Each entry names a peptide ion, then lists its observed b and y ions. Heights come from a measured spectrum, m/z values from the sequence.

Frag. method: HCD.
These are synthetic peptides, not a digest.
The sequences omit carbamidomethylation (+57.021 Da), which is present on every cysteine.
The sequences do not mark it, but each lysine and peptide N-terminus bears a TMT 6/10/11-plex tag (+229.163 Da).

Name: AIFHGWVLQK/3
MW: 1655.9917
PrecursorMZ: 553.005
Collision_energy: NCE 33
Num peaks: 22
252.671 1 y2²⁺
301.207 3 b1
309.213 3 y3²⁺
349.713 34 b4²⁺
376.276 35 y1
378.224 100 b5²⁺
414.291 9 b2
471.263 70 b6²⁺
504.334 59 y2
520.798 50 b7²⁺
548.827 2 y7²⁺
561.360 36 b3
577.340 8 b8²⁺
617.418 78 y3
641.369 2 b9²⁺
698.419 11 b4
716.487 31 y4
755.440 16 b5
902.566 5 y5
941.519 2 b6
959.588 6 y6
1040.588 1 b7

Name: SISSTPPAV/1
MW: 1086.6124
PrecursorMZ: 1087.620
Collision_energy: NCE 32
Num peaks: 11
189.123 1 y2
286.176 18 y3
317.202 16 b1
383.229 100 y4
430.286 21 b2
484.277 2 y5
517.318 24 b3
604.350 49 b4
705.398 98 b5
802.451 2 b6
970.541 5 b8

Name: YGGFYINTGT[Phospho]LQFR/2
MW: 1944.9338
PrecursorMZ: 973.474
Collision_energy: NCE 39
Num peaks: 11
175.119 80 y1
322.187 37 y2
393.234 64 b1
450.255 47 b2
507.276 49 b3
563.330 50 y4
654.345 82 b4
817.408 100 b5
930.492 47 b6
1044.535 36 b7
1145.583 9 b8

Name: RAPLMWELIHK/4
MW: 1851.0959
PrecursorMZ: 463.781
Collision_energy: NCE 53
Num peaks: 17
193.639 14 b1²⁺
257.171 26 y2²⁺
277.684 12 b3²⁺
334.226 36 b4²⁺
376.276 100 y1
386.271 29 b1
399.747 35 b5²⁺
457.308 6 b2
492.786 12 b6²⁺
513.335 30 y2
554.361 3 b3
557.307 6 b7²⁺
626.419 2 y3
667.445 17 b4
798.486 17 b5
984.565 3 b6
1113.608 2 b7

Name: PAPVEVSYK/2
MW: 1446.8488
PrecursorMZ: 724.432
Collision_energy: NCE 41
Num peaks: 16
327.223 9 b1
376.276 100 y1
398.260 86 b2
495.313 5 b3
539.339 29 y2
594.381 20 b4
626.371 57 y3
723.424 48 b5
725.440 27 y4
822.492 15 b6
854.482 21 y5
909.524 12 b7
953.551 9 y6
1050.603 37 y7
1072.588 5 b8
1121.640 5 y8

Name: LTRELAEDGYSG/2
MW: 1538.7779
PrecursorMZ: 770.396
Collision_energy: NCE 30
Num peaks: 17
163.071 7 y2
326.135 2 y3
343.254 3 b1
457.287 3 b6²⁺
521.808 10 b7²⁺
579.322 100 b8²⁺
600.403 1 b3
607.833 17 b9²⁺
689.364 41 b10²⁺
729.446 1 b4
732.880 28 b11²⁺
842.530 2 b5
913.567 2 b6
1042.609 3 b7
1157.636 3 b8
1214.658 3 b9
1377.721 2 b10

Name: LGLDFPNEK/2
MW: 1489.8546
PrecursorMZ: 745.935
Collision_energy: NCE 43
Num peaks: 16
343.254 41 b1
358.711 2 y4²⁺
376.276 45 y1
400.276 47 b2
505.318 14 y2
513.360 15 b3
619.361 7 y3
628.387 100 b4
716.414 45 y4
775.455 12 b5
863.482 19 y5
872.508 1 b6
978.509 4 y6
986.551 3 b7
1115.593 2 b8
1148.615 3 y8

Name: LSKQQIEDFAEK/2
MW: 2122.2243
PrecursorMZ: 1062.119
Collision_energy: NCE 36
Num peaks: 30
343.254 25 b1
376.276 82 y1
430.286 13 b2
505.318 34 y2
576.355 26 y3
578.876 3 b6²⁺
643.398 5 b7²⁺
700.911 32 b8²⁺
723.424 100 y4
774.445 9 b9²⁺
787.544 27 b3
809.964 9 b10²⁺
838.451 28 y5
847.480 9 y10²⁺
874.485 9 b11²⁺
890.996 29 y11²⁺
915.603 33 b4
967.493 31 y6
1043.661 42 b5
1080.578 21 y7
1156.745 25 b6
1208.636 15 y8
1285.788 22 b7
1336.695 13 y9
1400.815 79 b8
1547.883 13 b9
1618.921 12 b10
1693.953 3 y10
1747.963 16 b11
1780.984 8 y11

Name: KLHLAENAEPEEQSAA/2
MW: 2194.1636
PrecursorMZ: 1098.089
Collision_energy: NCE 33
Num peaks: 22
161.092 1 y2
376.183 4 y4
505.225 2 y5
587.428 13 b1
668.411 26 b8²⁺
700.512 11 b2
731.321 34 y7
732.932 100 b9²⁺
781.459 10 b10²⁺
837.571 16 b3
845.980 22 b11²⁺
860.363 2 y8
910.501 25 b12²⁺
950.655 13 b4
974.531 22 b13²⁺
1018.047 10 b14²⁺
1021.692 11 b5
1053.565 7 b15²⁺
1150.735 9 b6
1264.778 9 b7
1335.815 11 b8
1464.858 43 b9

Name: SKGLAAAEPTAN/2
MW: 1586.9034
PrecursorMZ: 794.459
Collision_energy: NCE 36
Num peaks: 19
133.061 7 y1
204.098 8 y2
305.146 5 y3
317.202 2 b1
402.198 25 y4
493.824 34 b6²⁺
529.342 46 b7²⁺
593.863 100 b8²⁺
642.390 29 b9²⁺
674.460 5 b2
692.914 21 b10²⁺
728.432 5 b11²⁺
731.482 5 b3
844.566 11 b4
915.603 20 b5
986.640 28 b6
1057.677 31 b7
1186.720 54 b8
1384.820 1 b10

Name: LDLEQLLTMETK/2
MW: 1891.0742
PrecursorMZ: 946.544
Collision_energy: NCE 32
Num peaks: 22
343.254 40 b1
376.276 41 y1
458.281 100 b2
477.323 55 y2
571.365 28 b3
606.366 32 y3
700.408 59 b4
737.406 36 y4
828.466 67 b5
838.454 64 y5
941.551 61 b6
951.538 55 y6
1054.635 47 b7
1064.622 30 y7
1155.682 22 b8
1192.681 31 y8
1286.723 7 b9
1321.724 19 y9
1415.765 21 b10
1434.807 26 y10
1516.813 6 b11
1549.834 19 y11

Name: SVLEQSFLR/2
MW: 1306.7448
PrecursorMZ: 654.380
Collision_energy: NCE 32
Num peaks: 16
175.119 100 y1
288.203 9 y2
317.202 44 b1
416.271 45 b2
435.271 7 y3
522.303 10 y4
529.355 46 b3
650.362 55 y5
658.397 67 b4
779.405 17 y6
786.456 28 b5
873.488 44 b6
892.489 31 y7
991.557 26 y8
1020.556 34 b7
1133.640 25 b8